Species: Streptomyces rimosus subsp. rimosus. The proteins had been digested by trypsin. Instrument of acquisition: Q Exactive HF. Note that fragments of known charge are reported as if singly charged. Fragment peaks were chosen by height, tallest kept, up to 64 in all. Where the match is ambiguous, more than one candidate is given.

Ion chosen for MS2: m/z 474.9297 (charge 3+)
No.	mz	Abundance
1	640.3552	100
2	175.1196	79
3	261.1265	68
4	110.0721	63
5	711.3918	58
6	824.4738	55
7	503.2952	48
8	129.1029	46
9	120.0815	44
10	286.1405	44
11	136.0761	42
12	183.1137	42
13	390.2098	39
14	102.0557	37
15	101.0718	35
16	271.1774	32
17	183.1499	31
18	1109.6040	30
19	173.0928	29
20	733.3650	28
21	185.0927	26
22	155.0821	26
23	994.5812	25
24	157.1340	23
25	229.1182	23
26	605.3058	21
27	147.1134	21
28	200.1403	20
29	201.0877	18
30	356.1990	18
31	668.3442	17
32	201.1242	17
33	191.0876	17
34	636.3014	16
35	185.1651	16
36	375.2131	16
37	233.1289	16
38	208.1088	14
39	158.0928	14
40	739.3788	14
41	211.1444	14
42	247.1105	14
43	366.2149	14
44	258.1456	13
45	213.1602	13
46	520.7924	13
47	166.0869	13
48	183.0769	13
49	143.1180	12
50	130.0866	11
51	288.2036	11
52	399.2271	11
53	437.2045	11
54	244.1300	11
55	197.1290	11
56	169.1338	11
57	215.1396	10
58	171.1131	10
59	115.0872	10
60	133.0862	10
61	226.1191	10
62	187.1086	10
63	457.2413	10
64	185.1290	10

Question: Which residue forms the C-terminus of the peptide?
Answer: It is arginine (R).

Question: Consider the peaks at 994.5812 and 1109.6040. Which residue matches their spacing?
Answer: Observed 115.0228, residue mass 115.0269, matched to aspartate (D).

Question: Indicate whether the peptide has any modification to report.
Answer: None.

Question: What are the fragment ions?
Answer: a1 102.0557 | imm(H) 110.0721 | y1-NH3 158.0928 | a2 173.0928 | y1 175.1196 | b2-H2O 183.0769 | b2 201.0877 | int. LDG 286.1405 | y7++ 356.1990 | y4 390.2098 | int. LDGL 399.2271 | y5 503.2952 | y6 640.3552 | y7 711.3918 | y8 824.4738 | y10 994.5812 | y11 1109.6040

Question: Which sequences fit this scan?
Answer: EALDGLLAHLAGSR, probability 0.99

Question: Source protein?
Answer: Pyrroline-5-carboxylate reductase (proC2, A0ABY3Z1G9), residues 254 to 267.

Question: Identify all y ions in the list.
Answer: y1, y4, y5, y6, y7, y8, y10 and y11.

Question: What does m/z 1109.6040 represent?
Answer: Ion y11 is the peak at m/z 1109.6040: the last 11 residues (DGLLAHLAGSR), charge 1+.